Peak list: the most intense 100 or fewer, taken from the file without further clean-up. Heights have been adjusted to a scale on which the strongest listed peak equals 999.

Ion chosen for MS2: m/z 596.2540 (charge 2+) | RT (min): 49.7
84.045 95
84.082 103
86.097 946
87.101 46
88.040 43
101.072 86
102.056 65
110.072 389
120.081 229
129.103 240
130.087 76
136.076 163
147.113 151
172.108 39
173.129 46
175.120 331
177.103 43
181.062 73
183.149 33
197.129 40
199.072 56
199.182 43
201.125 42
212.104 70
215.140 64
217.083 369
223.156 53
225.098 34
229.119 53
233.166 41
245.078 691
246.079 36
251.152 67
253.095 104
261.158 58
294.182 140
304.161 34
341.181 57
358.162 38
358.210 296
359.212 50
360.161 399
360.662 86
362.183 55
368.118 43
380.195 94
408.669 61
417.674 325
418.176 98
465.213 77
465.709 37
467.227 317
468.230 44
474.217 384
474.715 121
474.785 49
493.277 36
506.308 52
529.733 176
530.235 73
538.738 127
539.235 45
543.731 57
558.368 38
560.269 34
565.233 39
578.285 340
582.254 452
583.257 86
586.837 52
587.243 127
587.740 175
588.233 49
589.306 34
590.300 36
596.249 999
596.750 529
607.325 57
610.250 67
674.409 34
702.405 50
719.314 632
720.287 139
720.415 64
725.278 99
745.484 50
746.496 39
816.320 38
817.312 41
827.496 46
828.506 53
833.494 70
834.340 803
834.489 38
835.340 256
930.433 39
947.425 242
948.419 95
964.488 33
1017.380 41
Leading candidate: DEIDHDYER (prob. 99%)
Modifications: none | Calculated mass: 1190.4840 Da | Bonds covered: 8 of 8 | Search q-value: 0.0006 | From protein: Receptor-interacting serine/threonine-protein kinase 1 (RIPK1, Q13546) | Measured neutral mass: 1190.493 Da | Order taken from the database: none
Fragment annotation:
84.045,imm(E-H2O)
86.097,imm(L/I)
87.101,imm(L/I) M+1
88.040,a1
102.056,imm(E)
110.072,imm(H)
136.076,imm(Y)
175.120,y1
201.125,internal-ID-CO
217.083,a2
225.098,internal-DH-CO
229.119,internal-ID
245.078,b2
246.079,b2 M+1
253.095,internal-DH
304.161,y2
358.162,b3
360.161,y5^2+
360.662,y5^2+ M+1
368.118,internal-DHD
408.669,y6-H2O^2+
417.674,y6^2+
418.176,y6^2+ M+1
465.213,y7-H2O^2+
467.227,y3
468.230,y3 M+1
474.217,y7^2+
474.715,y7^2+ M+1
529.733,y8-H2O^2+
530.235,y8-H2O^2+ M+1
538.738,y8^2+
539.235,y8^2+ M+1
565.233,y4-NH3
582.254,y4
583.257,y4 M+1
587.243,prec-H2O^2+
587.740,prec-NH3^2+
596.249,prec^2+
596.750,prec^2+ M+1
610.250,b5
719.314,y5
725.278,b6
817.312,y6-NH3
834.340,y6
835.340,y6 M+1
947.425,y7
1017.380,b8

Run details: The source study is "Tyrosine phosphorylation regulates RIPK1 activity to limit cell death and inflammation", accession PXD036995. Organism of origin: Homo sapiens. Recorded for this sample: strain: HEK293T; material: cells; genotype: overexpression of Flag-tagged human RIPK1; treatment: anti-Flag pull-down of Flag-RIPK1; extract: anti-Flag immunoprecipitate, in-gel tryptic digest. Peptides were generated by digestion with trypsin. Which instrument and fragmentation? Orbitrap Fusion and HCD.